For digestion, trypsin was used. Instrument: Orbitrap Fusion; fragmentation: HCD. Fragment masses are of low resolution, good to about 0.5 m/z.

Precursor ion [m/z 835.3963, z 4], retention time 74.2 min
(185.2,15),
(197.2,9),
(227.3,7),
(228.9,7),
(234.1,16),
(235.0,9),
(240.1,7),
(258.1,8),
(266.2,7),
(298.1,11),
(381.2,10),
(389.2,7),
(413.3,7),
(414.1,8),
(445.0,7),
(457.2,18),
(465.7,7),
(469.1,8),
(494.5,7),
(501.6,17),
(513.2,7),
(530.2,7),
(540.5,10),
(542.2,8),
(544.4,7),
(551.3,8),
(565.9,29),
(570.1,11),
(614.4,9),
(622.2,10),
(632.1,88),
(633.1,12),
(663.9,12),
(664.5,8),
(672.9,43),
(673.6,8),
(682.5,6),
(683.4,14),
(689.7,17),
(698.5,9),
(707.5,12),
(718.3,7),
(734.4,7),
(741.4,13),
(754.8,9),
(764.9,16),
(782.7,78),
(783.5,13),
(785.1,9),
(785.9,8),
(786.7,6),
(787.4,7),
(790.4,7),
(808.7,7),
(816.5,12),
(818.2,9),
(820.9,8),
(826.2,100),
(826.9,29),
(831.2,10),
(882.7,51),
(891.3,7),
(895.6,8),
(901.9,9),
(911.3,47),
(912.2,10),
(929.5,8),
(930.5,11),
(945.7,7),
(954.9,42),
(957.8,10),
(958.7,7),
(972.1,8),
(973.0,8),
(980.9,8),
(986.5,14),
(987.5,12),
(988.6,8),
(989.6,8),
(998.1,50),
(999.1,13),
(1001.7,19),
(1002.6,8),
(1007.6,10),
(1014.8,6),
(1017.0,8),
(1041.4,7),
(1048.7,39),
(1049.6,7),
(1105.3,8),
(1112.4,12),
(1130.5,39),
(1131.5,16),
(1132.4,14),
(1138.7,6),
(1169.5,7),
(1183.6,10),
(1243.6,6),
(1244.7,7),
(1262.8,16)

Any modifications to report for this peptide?
Yes. Mods: carbamidomethylation on C8.

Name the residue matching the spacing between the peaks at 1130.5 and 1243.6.
A difference of 113.1 is observed; it matches leucine or isoleucine (L/I), residue mass 113.1.

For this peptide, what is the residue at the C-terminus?
Lysine (K).

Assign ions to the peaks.
234.1 = y2 +SK, 381.2 = y3 +F, 494.5 = y4 +L, 957.8 = y9, 1262.8 = y12 +PHA, 632.1 = y12^2, 689.7 = y13^2 +D, 782.7 = y15^2 +GE, 826.2 = y16^2 +S, 882.7 = y17^2 +L, 911.3 = y18^2 +G, 954.9 = y19^2 +S, 998.1 = y20^2 +S, 1048.7 = y21^2 +T, 1105.3 = y22^2 +I, 1169.5 = y23^2 +E, 718.3 = b8, 930.5 = b10 +DP, 1130.5 = b12 +AE, 1243.6 = b13 +I, 672.9 = b14^2 +T, 1112.4 = b12-H2O, 831.2 = parent-H2O^4, 958.7 = y9 isotope, 1131.5 = b12 isotope

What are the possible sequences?
AGGDGSLC(cam)DPAEITSSGLSGEDPHAHAALALFSK (99%)

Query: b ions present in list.
b8, b10, b12, b13 and b14.

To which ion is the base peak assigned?
The ion observed at m/z 826.2 is y16^2. It represents the last 16 residues (SGEDPHAHAALALFSK), charge 2+.

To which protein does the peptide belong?
Glucokinase (KEC54_25330, A0AAX3WE28), residues 209 to 242 (other genes whose proteins hold it: 2).